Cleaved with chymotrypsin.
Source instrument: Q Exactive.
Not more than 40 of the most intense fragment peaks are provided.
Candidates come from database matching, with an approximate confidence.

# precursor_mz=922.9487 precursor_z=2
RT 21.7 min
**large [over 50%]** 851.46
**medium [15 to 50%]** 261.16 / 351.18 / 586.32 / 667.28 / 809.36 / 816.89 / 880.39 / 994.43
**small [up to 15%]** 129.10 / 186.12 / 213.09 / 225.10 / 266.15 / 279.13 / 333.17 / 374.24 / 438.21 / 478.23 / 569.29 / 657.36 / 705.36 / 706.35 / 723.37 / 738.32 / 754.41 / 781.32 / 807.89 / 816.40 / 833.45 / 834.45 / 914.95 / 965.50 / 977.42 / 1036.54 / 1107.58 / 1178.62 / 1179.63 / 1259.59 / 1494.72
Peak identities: 261.16 is y(2) +NK, 374.24 is y(3) +I, 586.32 is y(5) +PD, 657.36 is y(6) +A, 754.41 is y(7) +P, 851.46 is y(8) +P, 965.50 is y(9) +N, 1036.54 is y(10) +A, 1107.58 is y(11) +A, 1178.62 is y(12) +A, 1494.72 is y(15) +SND, 816.40 is y(16)^2 +H, 351.18 is b(3) +NVH, 438.21 is b(4) +S, 667.28 is b(6) +ND, 738.32 is b(7) +A, 809.36 is b(8) +A, 880.39 is b(9) +A, 994.43 is b(10) +N, 1259.59 is b(13) +PPA, 129.10 is y(1)-18, 569.29 is y(5)-17, 833.45 is y(8)-18, 333.17 is b(3)-18, 186.12 is a(2), 213.09 is internal PD, 225.10 is internal HS, 266.15 is internal PPA, 478.23 is internal PPAPD, 816.89 is y(16)^2+i
Suggested sequence: NVHSNDAAANPPAPDINK (99%)
Molecular formula: C77H121N25O28; Mass error: +0.8 ppm; Backbone bonds with an ion: 13 of 17; Neutral mass: 1843.883 Da